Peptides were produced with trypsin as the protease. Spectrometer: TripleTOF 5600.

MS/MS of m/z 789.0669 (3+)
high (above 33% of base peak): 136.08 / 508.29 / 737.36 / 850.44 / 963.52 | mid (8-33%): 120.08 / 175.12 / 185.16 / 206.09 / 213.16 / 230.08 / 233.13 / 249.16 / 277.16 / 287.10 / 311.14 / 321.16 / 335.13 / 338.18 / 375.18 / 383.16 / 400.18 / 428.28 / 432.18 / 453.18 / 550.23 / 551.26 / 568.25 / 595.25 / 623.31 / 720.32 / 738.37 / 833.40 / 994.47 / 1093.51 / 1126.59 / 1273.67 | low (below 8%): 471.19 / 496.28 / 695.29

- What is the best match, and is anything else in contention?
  {"IVADPYNGYVFYLLNDGIYR": "99%"}

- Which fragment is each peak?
  175.12: y1, 338.18: y2, 508.29: y4, 623.31: y5, 737.36: y6, 850.44: y7, 963.52: y8, 1126.59: y9, 1273.67: y10, 213.16: b2, 496.28: b5, 321.16: y2-NH3, 720.32: y6-NH3, 833.40: y7-NH3, 185.16: a2, 230.08: internal ND, 249.16: internal YL-CO, 277.16: internal YL, 335.13: internal YNG, 400.18: internal LNDG, 595.25: internal PYNGY, 120.08: immonium F, 136.08: immonium Y

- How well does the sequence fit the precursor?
  Theory gives m/z 789.0670; the error is then -0.1 ppm.